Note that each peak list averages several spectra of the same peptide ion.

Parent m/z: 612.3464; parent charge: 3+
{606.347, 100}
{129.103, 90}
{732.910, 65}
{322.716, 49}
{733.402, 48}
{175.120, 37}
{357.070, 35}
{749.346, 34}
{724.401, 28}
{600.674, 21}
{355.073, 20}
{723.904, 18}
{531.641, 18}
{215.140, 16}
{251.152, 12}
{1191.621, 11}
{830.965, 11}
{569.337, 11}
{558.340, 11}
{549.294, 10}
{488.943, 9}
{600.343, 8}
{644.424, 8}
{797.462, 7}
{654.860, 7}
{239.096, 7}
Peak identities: y1 at 175.12, a2 at 215.14, y5^2+ at 322.72, y12^3+ at 488.94, y13^3+ at 531.64, y9^2+ at 558.34, y14^3+ at 569.34, precursor-H2O^3+ at 606.35, y5 at 644.42, y12-H2O^2+ at 723.90, y12-NH3^2+ at 724.40, y12^2+ at 732.91, y12^2+ iso1 at 733.40, b14^2+ at 830.97, b10 at 1191.62
Likeliest peptide: ELKPHDRTVDVTIRR
Est. probability: 90%
Mods: none; Formula: C78H135N27O24; Calculated mass: 1834.0173 Da; Explained intensity: 64%; From protein: Aerobic respiration control protein ArcA (arcA, P0A9Q1); Location: 193-207; Taxon: Escherichia coli

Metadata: Sample from Escherichia coli. Spectra were acquired by HCD fragmentation.